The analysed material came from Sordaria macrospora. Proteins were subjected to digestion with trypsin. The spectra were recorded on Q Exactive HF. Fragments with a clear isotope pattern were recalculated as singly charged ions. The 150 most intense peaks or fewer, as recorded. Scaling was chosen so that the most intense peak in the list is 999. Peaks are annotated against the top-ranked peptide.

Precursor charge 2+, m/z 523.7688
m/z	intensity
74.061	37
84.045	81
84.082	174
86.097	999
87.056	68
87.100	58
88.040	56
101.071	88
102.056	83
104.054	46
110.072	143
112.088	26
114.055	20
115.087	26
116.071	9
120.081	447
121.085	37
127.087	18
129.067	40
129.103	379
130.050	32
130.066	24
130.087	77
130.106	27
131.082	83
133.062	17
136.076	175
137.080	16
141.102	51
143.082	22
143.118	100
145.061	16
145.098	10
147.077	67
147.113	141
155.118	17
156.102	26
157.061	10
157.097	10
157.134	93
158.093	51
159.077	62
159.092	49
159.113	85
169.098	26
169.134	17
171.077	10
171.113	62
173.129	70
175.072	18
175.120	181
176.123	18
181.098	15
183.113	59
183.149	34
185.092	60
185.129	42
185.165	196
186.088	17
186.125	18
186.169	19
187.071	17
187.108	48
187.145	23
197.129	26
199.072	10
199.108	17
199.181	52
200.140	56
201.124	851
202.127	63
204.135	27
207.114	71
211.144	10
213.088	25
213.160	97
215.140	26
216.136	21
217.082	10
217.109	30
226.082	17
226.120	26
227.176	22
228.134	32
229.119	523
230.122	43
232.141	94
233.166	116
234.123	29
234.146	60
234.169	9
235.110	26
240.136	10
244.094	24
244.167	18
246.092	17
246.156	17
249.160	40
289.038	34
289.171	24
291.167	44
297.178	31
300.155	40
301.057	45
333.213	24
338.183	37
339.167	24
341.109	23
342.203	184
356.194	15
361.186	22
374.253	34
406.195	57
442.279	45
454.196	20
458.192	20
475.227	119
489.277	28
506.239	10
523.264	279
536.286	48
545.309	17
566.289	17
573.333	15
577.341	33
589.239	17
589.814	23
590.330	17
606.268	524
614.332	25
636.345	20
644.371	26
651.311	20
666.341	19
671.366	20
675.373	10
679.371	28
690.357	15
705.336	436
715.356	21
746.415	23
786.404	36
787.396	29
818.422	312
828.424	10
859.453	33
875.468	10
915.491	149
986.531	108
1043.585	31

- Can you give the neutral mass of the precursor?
  Taking the proton mass 1.00728 off the m/z and then multiplying by 2 gives 1045.523 Da.

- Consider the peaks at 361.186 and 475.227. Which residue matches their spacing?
  For a gap of 114.041, the match is asparagine (N), with residue mass 114.043.

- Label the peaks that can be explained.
  175.120 y1
232.141 y2
361.186 y3
475.227 y4
606.268 y5
705.336 y6
818.422 y7
229.119 b2
342.203 b3
158.093 y1-NH3
589.239 y5-NH3
88.040 a1
201.124 a2
159.077 EG-CO internal
185.165 LV-CO internal
187.071 EG internal
199.181 IL-CO internal
213.160 LV internal
226.082 NE-H2O internal
227.176 IL internal
244.094 NE internal
246.092 MN internal
84.045 E-H2O immonium
86.097 L/I immonium
87.056 N immonium
102.056 E immonium
104.054 M immonium
112.088 R-NH3 immonium
87.100 L/I immonium iso1
176.123 y1 iso1
186.169 LV-CO internal iso1
202.127 a2 iso1
230.122 b2 iso1

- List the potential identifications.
  DILVMNEGR (confidence 99%)

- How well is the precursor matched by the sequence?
  Theoretical m/z 523.7686; mass error +0.4 ppm.

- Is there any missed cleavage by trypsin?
  None present.